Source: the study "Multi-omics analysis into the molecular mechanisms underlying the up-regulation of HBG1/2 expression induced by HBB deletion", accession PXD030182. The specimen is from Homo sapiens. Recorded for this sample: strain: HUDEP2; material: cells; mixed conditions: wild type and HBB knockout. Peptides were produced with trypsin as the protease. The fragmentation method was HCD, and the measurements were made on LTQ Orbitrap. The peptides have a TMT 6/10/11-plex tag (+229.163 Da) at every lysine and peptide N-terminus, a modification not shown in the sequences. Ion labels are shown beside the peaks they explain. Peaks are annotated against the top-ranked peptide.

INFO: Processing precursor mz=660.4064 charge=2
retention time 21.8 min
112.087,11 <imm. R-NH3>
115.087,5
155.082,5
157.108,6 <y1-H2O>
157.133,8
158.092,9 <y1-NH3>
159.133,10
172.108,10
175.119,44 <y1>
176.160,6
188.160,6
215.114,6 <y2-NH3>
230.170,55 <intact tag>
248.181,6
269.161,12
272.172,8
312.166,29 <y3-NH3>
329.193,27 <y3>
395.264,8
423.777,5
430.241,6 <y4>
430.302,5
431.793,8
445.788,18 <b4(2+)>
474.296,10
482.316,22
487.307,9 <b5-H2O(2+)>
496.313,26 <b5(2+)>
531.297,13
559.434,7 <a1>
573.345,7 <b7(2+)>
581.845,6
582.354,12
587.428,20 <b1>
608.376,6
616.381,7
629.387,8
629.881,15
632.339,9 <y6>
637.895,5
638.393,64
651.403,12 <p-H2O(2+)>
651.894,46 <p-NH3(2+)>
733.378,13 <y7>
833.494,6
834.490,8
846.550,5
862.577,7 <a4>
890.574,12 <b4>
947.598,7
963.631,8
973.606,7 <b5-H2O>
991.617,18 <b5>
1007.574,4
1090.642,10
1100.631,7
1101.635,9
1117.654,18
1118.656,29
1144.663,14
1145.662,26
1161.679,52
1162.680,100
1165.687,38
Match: KTTTTPGR
Certainty: 99%
Chemical formula: C51[13C]8H104N14[15N]2O17 | Calculated mass: 1318.7974 Da | Mass error: +0.6 ppm | Backbone bonds with an ion: 5 of 7 | Order taken from the database: P6-G7